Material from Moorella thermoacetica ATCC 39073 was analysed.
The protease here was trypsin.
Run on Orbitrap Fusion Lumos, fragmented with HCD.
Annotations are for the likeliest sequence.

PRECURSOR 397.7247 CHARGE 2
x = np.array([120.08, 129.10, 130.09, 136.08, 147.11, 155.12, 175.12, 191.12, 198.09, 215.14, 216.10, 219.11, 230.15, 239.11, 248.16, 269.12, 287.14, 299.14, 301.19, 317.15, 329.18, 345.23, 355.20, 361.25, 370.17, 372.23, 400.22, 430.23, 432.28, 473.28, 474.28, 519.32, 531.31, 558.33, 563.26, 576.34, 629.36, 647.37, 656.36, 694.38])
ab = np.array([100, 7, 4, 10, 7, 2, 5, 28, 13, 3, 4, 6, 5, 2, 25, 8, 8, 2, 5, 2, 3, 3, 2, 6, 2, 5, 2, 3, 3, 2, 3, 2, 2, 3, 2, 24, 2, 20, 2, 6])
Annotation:
147.11 → y1+
248.16 → y2+
361.25 → y3+
432.28 → y4+
519.32 → y5+
576.34 → y6+
647.37 → y7+
219.11 → b2+
129.10 → y1-H2O+
130.09 → y1-NH3+
230.15 → y2-H2O+
558.33 → y6-H2O+
629.36 → y7-H2O+
191.12 → a2+
198.09 → AGS-H2O internal
215.14 → IT internal
216.10 → AGS internal
287.14 → AGSA internal
329.18 → GSAI internal
120.08 → imm. F
Best hit: FAGSAITK (confidence 99%)
Modifications: none
Elemental formula: C36H59N9O11
Theoretical neutral mass: 793.4334 Da
Error: +1.8 ppm
Explained intensity: 80%
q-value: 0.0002
Observed mass: 793.435 Da